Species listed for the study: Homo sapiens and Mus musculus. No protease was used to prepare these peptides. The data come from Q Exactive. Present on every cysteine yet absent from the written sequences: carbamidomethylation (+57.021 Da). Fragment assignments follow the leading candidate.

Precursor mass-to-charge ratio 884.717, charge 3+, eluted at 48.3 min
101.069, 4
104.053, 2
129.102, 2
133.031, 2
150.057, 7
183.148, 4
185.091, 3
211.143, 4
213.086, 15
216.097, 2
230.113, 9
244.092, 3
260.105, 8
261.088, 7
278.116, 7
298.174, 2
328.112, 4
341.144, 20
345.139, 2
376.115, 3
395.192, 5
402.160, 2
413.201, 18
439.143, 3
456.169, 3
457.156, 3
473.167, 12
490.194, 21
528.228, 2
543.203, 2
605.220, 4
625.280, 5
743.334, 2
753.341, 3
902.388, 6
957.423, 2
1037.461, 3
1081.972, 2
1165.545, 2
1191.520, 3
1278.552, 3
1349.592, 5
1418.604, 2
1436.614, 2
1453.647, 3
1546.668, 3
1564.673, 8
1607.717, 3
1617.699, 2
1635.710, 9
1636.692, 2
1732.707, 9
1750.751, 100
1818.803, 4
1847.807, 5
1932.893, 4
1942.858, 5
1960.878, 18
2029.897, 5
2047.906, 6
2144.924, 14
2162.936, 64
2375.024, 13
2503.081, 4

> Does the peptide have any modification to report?
Yes, namely cyclisation to pyroglutamate on the N-terminus.

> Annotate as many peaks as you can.
b16	1750.75
b20	2162.94
y4	490.19
internal-PDQ	341.14
b18	1960.88
internal-DPLS	413.20
internal-DP	213.09
b20-H2O	2144.92
b22	2375.02
y4-NH3	473.17
b15	1635.71
y2-H2O	260.11
b14	1564.67
y2-NH3	261.09
y2	278.12
y1	150.06
y8	902.39
b19	2047.91
internal-PLSDPD	625.28
b12	1349.59
b19-H2O	2029.90
b17	1847.81
b18-H2O	1942.86
a18	1932.89
internal-PL-CO	183.15
b3	328.11
b23	2503.08
internal-PL	211.14
y5	605.22
b14-H2O	1546.67
b4-H2O	439.14
internal-DPDQ	456.17
internal-DP-CO	185.09
y3-NH3	376.12
b10	1191.52
a15	1607.72
internal-DQ	244.09
b4	457.16
b11	1278.55
internal-PLS	298.17
b8	957.42
b15-H2O	1617.70
imm M	104.05
internal-SQ	216.10
internal-SQAD	402.16
b20++	1081.97
b13-H2O	1418.60
b13	1436.61

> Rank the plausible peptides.
- [-17.0265]-QDTEEKSRSFSASQADPLSDPDQM (confidence 0.99)